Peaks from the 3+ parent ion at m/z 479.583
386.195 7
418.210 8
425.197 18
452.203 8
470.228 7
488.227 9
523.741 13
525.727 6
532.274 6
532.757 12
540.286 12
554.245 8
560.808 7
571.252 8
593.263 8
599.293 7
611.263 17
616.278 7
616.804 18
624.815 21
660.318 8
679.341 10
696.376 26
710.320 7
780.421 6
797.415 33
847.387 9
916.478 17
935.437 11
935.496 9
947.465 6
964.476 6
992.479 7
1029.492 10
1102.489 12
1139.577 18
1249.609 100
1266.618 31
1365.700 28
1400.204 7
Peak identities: 386.195 = y4-NH3 | 532.274 = y10-H2O 2+ | 532.757 = y10-NH3 2+ | 540.286 = y5 | 624.815 = y12-H2O 2+ | 679.341 = y7-NH3 | 696.376 = y7 | 797.415 = y8 | 916.478 = y9-H2O | 1249.609 = y12-NH3 | 1266.618 = y12 | 1365.700 = y13
Possible peptides:
#1 AVQGFHTGVHQAGK | 0.90
Formula: C63H97N21O18
Explained intensity: 53%
Protein match: Suprabasin (SBSN, Q6UWP8)
Location: 476-489
Taxon: Homo sapiens
Order not fixed by the main ion series: Q3-H6, G8-V9, H10-K14

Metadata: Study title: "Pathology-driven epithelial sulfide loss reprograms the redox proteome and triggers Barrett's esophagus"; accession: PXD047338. Organism of origin: Homo sapiens. Recorded for this sample: material: esophageal biopsy. The sample was digested using trypsin. Analysis was carried out on timsTOF Pro 2.